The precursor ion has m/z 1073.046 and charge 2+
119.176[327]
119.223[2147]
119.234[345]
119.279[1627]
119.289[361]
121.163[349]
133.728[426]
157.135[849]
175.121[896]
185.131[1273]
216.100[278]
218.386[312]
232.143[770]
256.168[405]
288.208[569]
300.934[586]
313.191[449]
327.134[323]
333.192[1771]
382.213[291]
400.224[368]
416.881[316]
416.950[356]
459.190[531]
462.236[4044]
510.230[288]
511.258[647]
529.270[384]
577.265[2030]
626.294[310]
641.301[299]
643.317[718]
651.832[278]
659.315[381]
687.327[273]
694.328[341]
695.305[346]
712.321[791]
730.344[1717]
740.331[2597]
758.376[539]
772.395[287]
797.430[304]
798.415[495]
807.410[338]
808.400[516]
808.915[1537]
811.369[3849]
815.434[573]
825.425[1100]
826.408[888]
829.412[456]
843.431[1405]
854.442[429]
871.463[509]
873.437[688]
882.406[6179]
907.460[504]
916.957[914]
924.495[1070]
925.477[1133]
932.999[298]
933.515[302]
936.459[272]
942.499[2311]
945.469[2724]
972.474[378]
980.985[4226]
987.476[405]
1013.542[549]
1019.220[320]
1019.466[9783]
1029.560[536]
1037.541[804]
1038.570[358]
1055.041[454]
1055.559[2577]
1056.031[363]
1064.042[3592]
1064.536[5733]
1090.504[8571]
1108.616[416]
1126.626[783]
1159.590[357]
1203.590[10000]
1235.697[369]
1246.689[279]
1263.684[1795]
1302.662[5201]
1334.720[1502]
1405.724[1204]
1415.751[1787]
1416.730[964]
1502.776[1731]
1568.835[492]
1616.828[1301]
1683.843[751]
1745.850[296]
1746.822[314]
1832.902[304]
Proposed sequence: ALAGSENSLVLAHAAYDETGR - 99%
Theoretical neutral mass: 2144.0498 Da; Bond coverage: 19 of 20; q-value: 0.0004; Species: Leuconostoc gelidum; Observed mass: 2144.077 Da; Specificity: one end was not made by the enzyme; Order not fixed by the main ion series: A1-L2
Labelled peaks:
- y1, 175.121
- y2, 232.143
- y3, 333.192
- y4, 462.236
- y5, 577.265
- y6, 740.331
- y7, 811.369
- y8, 882.406
- y9, 1019.466
- y10, 1090.504
- y11, 1203.590
- y12, 1302.662
- y12^2, 651.832
- y13, 1415.751
- y14, 1502.776
- y15, 1616.828
- y15^2, 808.915
- y16, 1745.850
- y16^2, 873.437
- y17, 1832.902
- y17^2, 916.957
- y18^2, 945.469
- y19^2, 980.985
- b2, 185.131
- b3, 256.168
- b4, 313.191
- b5, 400.224
- b6, 529.270
- b7, 643.317
- b8, 730.344
- b9, 843.431
- b10, 942.499
- b12, 1126.626
- b13, 1263.684
- b14, 1334.720
- b16, 1568.835
- b17, 1683.843
- y18-18^2, 936.459
- y19-17^2, 972.474
- b5-18, 382.213
- b6-18, 511.258
- b9-18, 825.425
- b9-17, 826.408
- b10-18, 924.495
- b10-17, 925.477
- b11-17, 1038.570
- b12-18, 1108.616
- a2, 157.135
- a9, 815.434
- a13, 1235.697
- p-18^2, 1064.042
- p-17^2, 1064.536
- int AGS, 216.100

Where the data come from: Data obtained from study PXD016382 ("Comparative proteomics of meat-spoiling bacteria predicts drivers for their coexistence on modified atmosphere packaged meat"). For digestion, trypsin was used. Precursors were fragmented using HCD; instrument: Q Exactive HF-X.